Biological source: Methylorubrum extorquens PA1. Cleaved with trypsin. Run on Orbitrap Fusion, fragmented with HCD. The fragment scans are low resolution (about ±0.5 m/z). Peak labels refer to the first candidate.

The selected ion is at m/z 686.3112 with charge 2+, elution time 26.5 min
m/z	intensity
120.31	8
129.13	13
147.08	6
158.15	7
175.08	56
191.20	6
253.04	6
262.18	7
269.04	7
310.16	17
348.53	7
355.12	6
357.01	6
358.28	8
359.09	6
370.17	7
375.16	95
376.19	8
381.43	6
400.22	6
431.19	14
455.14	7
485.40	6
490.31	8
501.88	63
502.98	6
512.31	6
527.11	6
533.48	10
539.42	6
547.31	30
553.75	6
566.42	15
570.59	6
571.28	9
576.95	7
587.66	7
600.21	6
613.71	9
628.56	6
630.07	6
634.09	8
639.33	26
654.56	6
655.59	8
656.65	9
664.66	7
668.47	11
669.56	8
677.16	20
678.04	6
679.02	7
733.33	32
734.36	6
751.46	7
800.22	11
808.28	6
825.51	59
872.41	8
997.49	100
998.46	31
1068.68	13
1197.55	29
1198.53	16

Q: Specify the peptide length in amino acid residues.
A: Residues: 12.

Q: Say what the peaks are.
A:
- y1, 175.08
- y3, 375.16
- y4, 490.31
- y5, 547.31
- y7, 733.33
- y9++, 501.88
- y10++, 566.42
- b3, 370.17
- b5, 639.33
- b7, 825.51
- b9, 997.49
- b10, 1068.68
- b11, 1197.55
- y1-NH3, 158.15
- y8-NH3, 872.41
- a6, 668.47
- parent-H2O++, 677.16
- y3 iso1, 376.19
- y7 iso1, 734.36
- b9 iso1, 998.46
- b11 iso1, 1198.53

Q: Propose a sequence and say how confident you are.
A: (-17.03)-QEELRGEGDAER
Match confidence: confident
Close rivals: nothing close

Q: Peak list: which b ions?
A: b3, b5, b7, b9, b10 and b11.